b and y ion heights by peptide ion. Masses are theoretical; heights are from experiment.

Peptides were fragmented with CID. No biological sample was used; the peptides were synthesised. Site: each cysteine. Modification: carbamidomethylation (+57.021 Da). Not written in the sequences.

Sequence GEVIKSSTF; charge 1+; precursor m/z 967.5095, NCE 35
286.1397 28 b3
354.1660 5 y3
399.2238 47 b4
441.1980 1 y4
527.3188 23 b5
569.2930 97 y5
614.3508 84 b6
682.3770 49 y6
701.3828 50 b7
781.4454 31 y7
802.4305 100 b8
910.4880 1 y8

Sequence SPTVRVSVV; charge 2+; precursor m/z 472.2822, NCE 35
185.0921 24 b2
217.1547 17 y2
271.1583 1 b5++
280.1818 1 y5++
286.1397 4 b3
304.1867 4 y3
320.6925 5 b6++
329.7159 1 y6++
364.2085 10 b7++
380.2398 13 y7++
385.2082 4 b4
403.2551 7 y4
413.7427 100 b8++
428.7662 26 y8++
541.3093 18 b5
559.3562 20 y5
640.3777 19 b6
658.4246 15 y6
727.4097 34 b7
759.4723 33 y7
826.4781 41 b8
856.5251 2 y8

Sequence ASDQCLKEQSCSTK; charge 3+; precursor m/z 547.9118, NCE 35
159.0764 6 b2
168.0999 1 y3++
248.1152 4 y4++
248.1605 4 y2
274.1034 7 b3
291.6312 6 y5++
335.1925 9 y3
530.7401 21 b9++
540.7713 2 y9++
562.1926 9 b5
582.2552 68 y5
654.2714 2 b11++
675.2767 33 b6
684.8159 64 y11++
697.7874 1 b12++
710.3138 29 y6
748.3112 3 b13++
785.8455 100 y13++
803.3716 8 b7
839.3564 43 y7
932.4142 8 b8
967.4513 2 y8
1060.4728 1 b9
1080.5354 1 y9
1147.5048 1 b10
1240.5660 1 y10
1307.5355 1 b11
1368.6246 1 y11

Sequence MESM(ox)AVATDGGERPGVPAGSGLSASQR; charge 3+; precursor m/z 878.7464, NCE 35
261.0904 1 b2
303.1775 1 y2
331.1850 1 y6++
348.1224 1 b3
390.2096 1 y3
403.2118 1 y8++
431.7225 1 y9++
461.2467 1 y4
467.2411 1 y10++
495.1578 2 b4
515.7675 16 y11++
548.2787 5 y5
565.3016 1 y12++
566.1949 4 b5
642.3387 11 y14++
661.3628 3 y6
665.2633 9 b6
676.2845 4 b13++
718.3842 5 y7
720.3893 9 y15++
736.3004 6 b7
784.9106 5 y16++
802.8558 25 b16++
805.4163 2 y8
813.4213 4 y17++
837.3481 5 b8
841.9321 24 y18++
851.3822 8 b17++
862.4377 5 y9
886.9008 1 b18++
899.4456 20 y19++
915.4114 1 b19++
933.4749 3 y10
949.9694 41 y20++
952.3751 3 b9
958.9275 3 b20++
985.4879 100 y21++
987.4382 1 b21++
1009.3965 1 b10
1030.5276 30 y11
1035.0221 34 y22++
1043.9802 3 b22++
1066.4180 2 b11
1070.5406 22 y23++
1087.4962 1 b23++
1129.5961 1 y12
1186.6174 1 y13
1195.4606 3 b12
1283.6703 5 y14
1351.5616 6 b13
1439.7714 1 y15
1505.6359 1 b15
1568.8140 1 y16
1604.7043 4 b16

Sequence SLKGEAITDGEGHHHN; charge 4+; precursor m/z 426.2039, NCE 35
133.0608 1 y1
136.3977 1 y3+++
193.6235 1 b4++
201.0912 3 y5+++
201.1234 3 b2
204.0929 1 y3++
244.1054 1 y6+++
258.1448 1 b5++
263.1125 1 y7+++
270.1197 1 y2
272.6224 1 y4++
293.6634 3 b6++
301.1331 2 y5++
301.4548 2 y8+++
329.2183 4 b3
335.1374 20 y9+++
350.2054 8 b7++
365.6544 1 y6++
372.8321 7 y10+++
386.2398 2 b4
394.1652 13 y7++
400.7292 4 b8++
407.1786 1 y3
451.6786 16 y8++
458.2427 1 b9++
458.5325 1 y13+++
478.2320 1 b14+++
501.2308 8 y14+++
502.2025 100 y9++
515.2824 3 b5
538.9255 1 y15+++
544.2375 1 y4
551.2748 1 b11++
558.7445 4 y10++
579.7855 1 b12++
586.3195 22 b6
601.2590 1 y5
648.3149 1 b13++
687.2951 1 y13++
699.4036 6 b7
716.8444 1 b14++
751.3426 1 y14++
787.3230 1 y7
800.4512 1 b8
1003.3976 1 y9

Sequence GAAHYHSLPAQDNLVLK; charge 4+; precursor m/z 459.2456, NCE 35
129.0659 1 b2
147.1128 8 y1
169.0846 1 b4++
180.1363 1 y3++
200.1030 1 b3
213.0996 2 b6+++
236.6783 2 y4++
242.1102 4 b7+++
260.1969 21 y2
279.8049 1 b8+++
293.6998 5 y5++
312.1559 8 b9+++
319.1457 1 b6++
335.8349 8 b10+++
337.1619 1 b4
351.2133 9 y6++
359.2653 63 y3
362.6617 1 b7++
378.5211 85 b11+++
415.2425 10 y7++
416.8634 28 b12+++
419.2037 19 b8++
450.7611 99 y8++
467.7301 9 b9++
472.3493 26 y4
499.2875 6 y9++
499.9402 2 y13+++
500.2252 2 b5
503.2487 100 b10++
545.6265 2 y14+++
555.8295 1 y10++
567.2780 48 b11++
569.3055 11 y15+++
586.3923 17 y5
599.3455 1 y11++
624.7914 19 b12++
637.2841 1 b6
667.8750 1 y12++
681.8129 68 b13++
701.4192 50 y6
724.3162 1 b7
738.3549 19 b14++
749.4066 1 y13++
787.8892 12 b15++
817.9361 6 y14++
829.4778 2 y7
837.4002 4 b8
844.4312 1 b16++
888.9732 1 y16++
900.5149 1 y8
997.5677 1 y9

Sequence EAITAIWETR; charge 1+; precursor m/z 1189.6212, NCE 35
405.2092 4 y3
415.2187 2 b4
486.2558 22 b5
591.2885 15 y4
599.3399 12 b6
704.3726 9 y5
775.4097 19 y6
785.4192 12 b7
876.4574 12 y7
914.4618 12 b8
989.5414 9 y8
1015.5095 5 b9
1060.5786 100 y9

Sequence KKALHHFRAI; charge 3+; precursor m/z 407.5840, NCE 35
129.1022 7 b2++
132.1019 1 y1
180.1237 1 y3++
203.1390 1 y2
221.1628 1 b4++
257.1972 1 b2
289.6923 3 b5++
322.1874 100 y5++
328.2343 1 b3
358.2217 11 b6++
359.2401 4 y3
390.7168 13 y6++
431.7560 1 b7++
441.3184 1 b4
447.2589 3 y7++
482.7774 30 y8++
506.3085 25 y4
546.8249 72 y9++
578.3773 13 b5
643.3674 12 y5
715.4362 1 b6
780.4264 1 y6
893.5104 1 y7
964.5475 1 y8